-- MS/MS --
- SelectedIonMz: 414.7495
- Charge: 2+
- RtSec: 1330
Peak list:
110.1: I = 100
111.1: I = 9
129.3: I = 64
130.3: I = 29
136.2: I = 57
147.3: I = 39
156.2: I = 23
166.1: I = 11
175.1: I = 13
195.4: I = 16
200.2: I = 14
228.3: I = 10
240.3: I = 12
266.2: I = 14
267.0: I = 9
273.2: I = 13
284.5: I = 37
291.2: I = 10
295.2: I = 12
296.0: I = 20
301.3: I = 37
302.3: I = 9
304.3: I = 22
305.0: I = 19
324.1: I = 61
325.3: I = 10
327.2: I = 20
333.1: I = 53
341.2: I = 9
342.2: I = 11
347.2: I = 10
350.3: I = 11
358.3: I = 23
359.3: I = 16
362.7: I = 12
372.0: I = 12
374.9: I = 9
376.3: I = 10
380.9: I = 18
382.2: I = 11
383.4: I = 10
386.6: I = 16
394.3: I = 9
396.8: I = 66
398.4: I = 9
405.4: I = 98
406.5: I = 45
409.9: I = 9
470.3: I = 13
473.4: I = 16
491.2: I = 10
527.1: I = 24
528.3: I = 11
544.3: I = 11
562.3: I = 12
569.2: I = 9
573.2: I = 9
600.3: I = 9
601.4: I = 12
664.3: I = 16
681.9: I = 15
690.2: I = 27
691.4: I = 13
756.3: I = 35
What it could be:
* KVVGSGGPK: 40%
* ARKGGGGPK picked at isotope +1: 20%
* NLKPAASK: 10%
More than one sequence is compatible with the scan.
Observed mass: 827.484 Da
Peak annotations for the leading candidate: y1 147.3; y3 301.3; y4 358.3; y7 601.4; b2 228.3; b3 327.2; y1-H2O 129.3; a2 200.2; precursor-H2O++ 405.4

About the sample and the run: Species in the dataset: Homo sapiens and Mus musculus. The sample: genotype: Abca4-/-Rdh8-/- double knockout; material: retina. Proteins were cut into peptides with trypsin. MS instrument: Orbitrap Fusion Lumos | fragmentation: HCD. The fragment scans are low resolution (about ±0.5 m/z).